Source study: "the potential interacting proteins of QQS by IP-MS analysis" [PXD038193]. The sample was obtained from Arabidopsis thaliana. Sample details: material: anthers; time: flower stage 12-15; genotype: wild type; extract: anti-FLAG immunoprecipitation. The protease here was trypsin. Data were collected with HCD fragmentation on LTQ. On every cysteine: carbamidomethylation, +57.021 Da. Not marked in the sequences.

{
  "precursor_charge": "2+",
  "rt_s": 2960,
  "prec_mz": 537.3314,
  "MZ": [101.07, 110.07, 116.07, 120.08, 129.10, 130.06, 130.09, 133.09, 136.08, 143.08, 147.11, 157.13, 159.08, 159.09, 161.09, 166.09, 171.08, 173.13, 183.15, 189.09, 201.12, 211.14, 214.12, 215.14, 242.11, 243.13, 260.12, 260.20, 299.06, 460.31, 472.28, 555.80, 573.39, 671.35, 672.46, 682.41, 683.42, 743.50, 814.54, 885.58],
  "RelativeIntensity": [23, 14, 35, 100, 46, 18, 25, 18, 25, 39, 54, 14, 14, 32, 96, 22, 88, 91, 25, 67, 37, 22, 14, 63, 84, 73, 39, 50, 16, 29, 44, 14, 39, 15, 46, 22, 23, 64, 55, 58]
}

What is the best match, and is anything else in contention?
  TSAAAVLSLIK (confidence 0.99)

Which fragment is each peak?
y1-H2O = 129.10 | y1-NH3 = 130.09 | int AA = 143.08 | y1 = 147.11 | int SA = 159.08 | a2 = 161.09 | b2-H2O = 171.08 | int LS-CO = 173.13 | b2 = 189.09 | int LS = 201.12 | int AAA = 214.12 | b3-H2O = 242.11 | b3 = 260.12 | y2 = 260.20 | y4 = 460.31 | y5 = 573.39 | y6 = 672.46 | y7 = 743.50 | y8 = 814.54 | y9 = 885.58

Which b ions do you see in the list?
b2 and b3.